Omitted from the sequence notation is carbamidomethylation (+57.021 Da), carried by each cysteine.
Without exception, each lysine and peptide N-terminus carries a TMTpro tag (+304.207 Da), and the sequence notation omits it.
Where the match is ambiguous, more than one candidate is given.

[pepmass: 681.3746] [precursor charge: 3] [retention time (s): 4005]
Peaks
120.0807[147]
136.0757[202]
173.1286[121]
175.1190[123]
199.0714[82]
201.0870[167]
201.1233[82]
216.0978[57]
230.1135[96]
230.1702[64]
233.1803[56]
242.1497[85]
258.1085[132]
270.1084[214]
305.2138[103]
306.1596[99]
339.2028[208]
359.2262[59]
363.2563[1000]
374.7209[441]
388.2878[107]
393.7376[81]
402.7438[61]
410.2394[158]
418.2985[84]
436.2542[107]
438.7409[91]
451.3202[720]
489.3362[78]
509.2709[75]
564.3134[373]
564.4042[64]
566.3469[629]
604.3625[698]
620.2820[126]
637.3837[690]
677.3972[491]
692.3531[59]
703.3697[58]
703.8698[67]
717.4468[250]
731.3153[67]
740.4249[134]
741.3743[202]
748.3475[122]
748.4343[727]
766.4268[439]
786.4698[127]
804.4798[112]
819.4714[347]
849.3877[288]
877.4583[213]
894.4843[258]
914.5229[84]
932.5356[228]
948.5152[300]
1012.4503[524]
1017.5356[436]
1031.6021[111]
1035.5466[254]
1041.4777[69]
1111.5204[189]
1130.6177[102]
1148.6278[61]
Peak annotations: 451.32 y1 +K | 566.35 y2 +D | 637.38 y3 +A | 766.43 y4 +E | 894.48 y5 +Q | 436.25 b1 +M | 564.31 b2 +Q | 677.40 b3 +L | 748.43 b4 +A | 819.47 b5 +A | 948.52 b6 +E | 1035.55 b7 +S | 1148.63 b8 +L | 877.46 y5-NH3 | 438.74 y5-H2O++ | 1017.54 b7-H2O | 1130.62 b8-H2O | 173.13 internal-SL-CO | 201.09 internal-AE | 201.12 internal-SL | 230.11 internal-QE-CO | 242.15 internal-QL | 258.11 internal-QE | 305.21 whole tag
ID: MQLAAESLQEADK - firm
Mods: only the fixed ones | Molecular formula: C75[13C]14H150N18[15N]4O29S | Calculated monoisotopic mass: 2041.1011 Da | Cleavages seen: 12 of 12 | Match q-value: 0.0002 | Organism: Mus musculus | Residues whose order the peaks leave open: none

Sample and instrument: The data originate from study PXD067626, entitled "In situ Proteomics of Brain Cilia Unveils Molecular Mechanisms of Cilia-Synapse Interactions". Derived from Mus musculus. Experimental condition: extract: streptavidin-enriched biotinylated proteins; fraction: fraction 5. Digestion: trypsin. The technique used to fragment the peptides was HCD.